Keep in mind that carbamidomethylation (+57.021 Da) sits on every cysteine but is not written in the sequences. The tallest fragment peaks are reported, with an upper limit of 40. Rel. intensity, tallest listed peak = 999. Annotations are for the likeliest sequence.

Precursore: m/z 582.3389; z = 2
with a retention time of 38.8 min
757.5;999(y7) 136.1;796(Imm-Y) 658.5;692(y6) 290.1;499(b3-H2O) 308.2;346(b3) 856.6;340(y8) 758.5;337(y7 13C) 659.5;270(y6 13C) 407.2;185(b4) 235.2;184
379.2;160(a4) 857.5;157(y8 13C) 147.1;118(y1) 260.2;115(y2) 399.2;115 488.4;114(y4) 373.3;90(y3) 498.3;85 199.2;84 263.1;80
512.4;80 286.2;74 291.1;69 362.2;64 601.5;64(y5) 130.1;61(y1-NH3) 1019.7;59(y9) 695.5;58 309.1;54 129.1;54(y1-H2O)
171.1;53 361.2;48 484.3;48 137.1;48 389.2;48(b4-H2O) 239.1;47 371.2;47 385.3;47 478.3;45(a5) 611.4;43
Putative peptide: GSYVVGLDLLK (99%)
Modified residues: none | Chemical formula: C54H90N12O16 | Monoisotopic mass: 1162.6598 Da | Mass error: +3.0 ppm | Intensity explained: 81% | Bond coverage: 9 of 10 | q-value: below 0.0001 | Source protein: Aspartate carbamoyltransferase catalytic subunit (pyrB, A9A2Q5) | Residues: 245-255 | Species: Nitrosopumilus maritimus | Precursor neutral mass: 1162.663 Da | Stretches of unproven order: G1-S2

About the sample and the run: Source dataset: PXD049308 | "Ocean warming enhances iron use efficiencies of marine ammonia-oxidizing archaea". Species: Nitrosopumilus maritimus SCM1. Enzyme used for proteolysis: trypsin. Note that the instrument was Orbitrap Fusion. Fragment masses are of low resolution, good to about 0.5 m/z.